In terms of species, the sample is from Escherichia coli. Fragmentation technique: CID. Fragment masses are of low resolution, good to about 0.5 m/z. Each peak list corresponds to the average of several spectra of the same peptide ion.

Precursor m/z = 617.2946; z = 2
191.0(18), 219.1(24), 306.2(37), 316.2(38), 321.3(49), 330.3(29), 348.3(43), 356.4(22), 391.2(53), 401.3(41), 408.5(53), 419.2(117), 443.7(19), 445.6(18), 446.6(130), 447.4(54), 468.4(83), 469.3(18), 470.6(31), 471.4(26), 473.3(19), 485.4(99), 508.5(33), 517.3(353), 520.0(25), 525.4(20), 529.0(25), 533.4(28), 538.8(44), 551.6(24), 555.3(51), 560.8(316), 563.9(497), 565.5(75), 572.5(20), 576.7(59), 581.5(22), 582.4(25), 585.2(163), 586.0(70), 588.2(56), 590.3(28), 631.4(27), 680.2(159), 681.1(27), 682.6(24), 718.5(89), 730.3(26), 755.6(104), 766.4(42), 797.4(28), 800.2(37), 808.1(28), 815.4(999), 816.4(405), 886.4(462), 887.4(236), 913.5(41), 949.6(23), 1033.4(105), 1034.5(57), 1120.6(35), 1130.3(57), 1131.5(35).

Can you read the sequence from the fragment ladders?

The precursor appears at m/z 617.2946 with charge 2+; its neutral mass is 1232.575 Da.

y ions in order from the C-terminus, measured from water plus a proton (19.018):
y? 321.3: +302.3 = an unresolved gap
y? 468.4: +147.1 = F
y? 631.4: +163.0 = Y
y? 718.5: +87.1 = S
y? 815.4: +96.9 = P
y? 886.4: +71.0 = A
y? 1033.4: +147.0 = a gap consistent with F, or M(+15.99)
y? 1120.6: +87.2 = S
Spacing between the final y ion and MH+: 113.0 = L/I

Here is the b series, read from the N-terminus and starting from a proton (1.007):
b? 348.3: +347.3 = an unresolved gap
b? 419.2: +70.9 = A
b? 766.4: +347.2 = an unresolved gap
b? 913.5: +147.1 = F
Remainder from the last b ion to MH+ minus water: 302.1 = an unresolved gap

Partial sequence: LS[147.0 Da]APSYF[302.3 Da]. L = Leu or Ile.

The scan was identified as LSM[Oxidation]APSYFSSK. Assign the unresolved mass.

Gap 147.0 -> M[Oxidation] (147.035)
Gap 302.3 -> SSK (302.159)
Total: 1232.575 Da calculated, 1232.575 Da from the precursor.

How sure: 99%
Fragment matches: 316.2 is y5++; 321.3 is y3+; 330.3 is b3-H2O+; 348.3 is b3+; 391.2 is a4+; 401.3 is b4-H2O+; 419.2 is b4+; 468.4 is y4+; 469.3 is y4+ 13C; 517.3 is y9++; 560.8 is y10++; 585.2 is b6-H2O+; 631.4 is y5+; 718.5 is y6+; 766.4 is b7+; 797.4 is y7-H2O+; 815.4 is y7+; 816.4 is y7+ 13C; 886.4 is y8+; 887.4 is y8+ 13C; 913.5 is b8+; 1033.4 is y9+; 1034.5 is y9+ 13C; 1120.6 is y10+